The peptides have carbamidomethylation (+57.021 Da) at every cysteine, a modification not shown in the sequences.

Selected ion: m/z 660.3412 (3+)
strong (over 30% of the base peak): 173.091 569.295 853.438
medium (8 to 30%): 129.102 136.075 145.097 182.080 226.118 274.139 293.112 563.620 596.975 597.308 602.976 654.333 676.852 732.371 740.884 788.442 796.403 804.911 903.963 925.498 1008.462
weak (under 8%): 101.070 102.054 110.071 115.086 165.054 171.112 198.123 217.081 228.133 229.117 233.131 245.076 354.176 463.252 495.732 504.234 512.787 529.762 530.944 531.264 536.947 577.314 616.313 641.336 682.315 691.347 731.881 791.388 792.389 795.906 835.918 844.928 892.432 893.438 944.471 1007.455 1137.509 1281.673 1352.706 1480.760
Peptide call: TATPQQAQEVHEKLRGW
Conf.: 0.99
Mods: none
Calculated monoisotopic mass: 1978.0021 Da
Mass error: -0.2 ppm
Protein match: Triosephosphate isomerase (TPI1, P60174)
Protein positions: 176-192
Protein's organism: Homo sapiens
Precursor neutral mass: 1978.002 Da
Ions assigned: Q immonium at 101.070; E immonium at 102.054; H immonium at 110.071; a2 at 145.097; b2 at 173.091; int PQ-CO at 198.123; int PQ at 226.118; int EV at 229.117; b3 at 274.139; int PQQ at 354.176; y7++ at 463.252; y8++ at 512.787; y14+++ at 569.295; y15+++ at 602.976; y10++ at 641.336; parent-H2O+++ at 654.333; y11++ at 676.852; int PQQAQE at 682.315; y12-H2O++ at 731.881; y12-NH3++ at 732.371; y12++ at 740.884; y6 at 788.442; y13-H2O++ at 795.906; y13-NH3++ at 796.403; y13++ at 804.911; y14-NH3++ at 844.928; y14++ at 853.438; y15++ at 903.963; y7 at 925.498; y10 at 1281.673; y11 at 1352.706; y12 at 1480.760

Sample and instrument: This one is from Homo sapiens. Tandem mass spectra were obtained by HCD.